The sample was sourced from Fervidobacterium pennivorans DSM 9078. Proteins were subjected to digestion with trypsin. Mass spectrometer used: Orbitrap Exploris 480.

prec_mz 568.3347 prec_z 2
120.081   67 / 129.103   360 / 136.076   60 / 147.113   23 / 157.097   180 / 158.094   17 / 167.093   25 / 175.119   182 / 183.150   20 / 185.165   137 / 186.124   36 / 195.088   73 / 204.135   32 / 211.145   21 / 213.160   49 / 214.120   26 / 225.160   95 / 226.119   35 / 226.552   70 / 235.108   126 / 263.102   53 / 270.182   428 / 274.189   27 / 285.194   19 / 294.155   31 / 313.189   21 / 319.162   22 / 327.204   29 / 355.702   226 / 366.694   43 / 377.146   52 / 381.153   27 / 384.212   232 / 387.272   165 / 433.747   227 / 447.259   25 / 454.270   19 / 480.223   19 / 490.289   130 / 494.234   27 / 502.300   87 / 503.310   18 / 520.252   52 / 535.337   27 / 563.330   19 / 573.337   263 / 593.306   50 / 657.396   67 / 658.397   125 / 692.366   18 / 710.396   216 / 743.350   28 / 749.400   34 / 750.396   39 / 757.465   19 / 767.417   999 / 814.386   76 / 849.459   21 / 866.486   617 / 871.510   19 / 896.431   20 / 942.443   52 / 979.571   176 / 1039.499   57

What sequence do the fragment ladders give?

Precursor: m/z 568.3347; charge: 2+; neutral mass: 1134.655 Da.

The y ions, taken from the C-terminus, build up from water plus a proton (19.018):
y1 175.119: +156.101 = R
y2 274.189: +99.070 = V
y3 387.272: +113.083 = L/I
y4 502.300: +115.028 = D
y5 573.337: +71.037 = A
y6 710.396: +137.059 = H
y7 767.417: +57.021 = G
y8 866.486: +99.069 = V
y9 979.571: +113.085 = L/I
Subtracting the last y ion from MH+: 156.09 = a gap (could be R, or G + V, in either order)

From the N-terminus, the b series, with one proton (1.007) as its origin:
b(n) 157.097: +156.090 = a gap (could be R, or G + V, in either order)
b(n) 270.182: +113.085 = L/I
b(n) 563.330: +293.148 = a gap (could be H + R, in either order)
b(n) 749.400: +186.070 = a gap (could be W, or A + D, or E + G, in either order)
Going from the last b ion to the whole peptide (MH+ minus water): 368.25 = an unresolved gap

Reading, N- to C-terminus: [156.090]LVGHADLVR (unresolved stretches are given as masses). Read L as L or I.

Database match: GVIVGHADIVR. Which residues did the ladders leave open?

GV weighs 156.090, for the gap of 156.090.
Calculated mass 1134.651 Da; observed 1134.655 Da.

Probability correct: 0.99
Peak annotations:
- 767.417: y7
- 866.486: y8
- 270.182: b3
- 129.103: a2
- 573.337: y5
- 384.212: y7(2+)
- 433.747: y8(2+)
- 355.702: y6(2+)
- 710.396: y6
- 175.119: y1
- 157.097: b2
- 979.571: y9
- 387.272: y3
- 185.165: int VI-CO
- 490.289: y9(2+)
- 502.300: y4
- 195.088: int GH
- 213.160: int VI
- 750.396: y7-NH3
- 749.400: b8
- 294.155: int VGH
- 535.337: a6
- 274.189: y2
- 381.153: int GHAD
- 167.093: int GH-CO
- 849.459: y8-NH3
- 563.330: b6
- 158.094: y1-NH3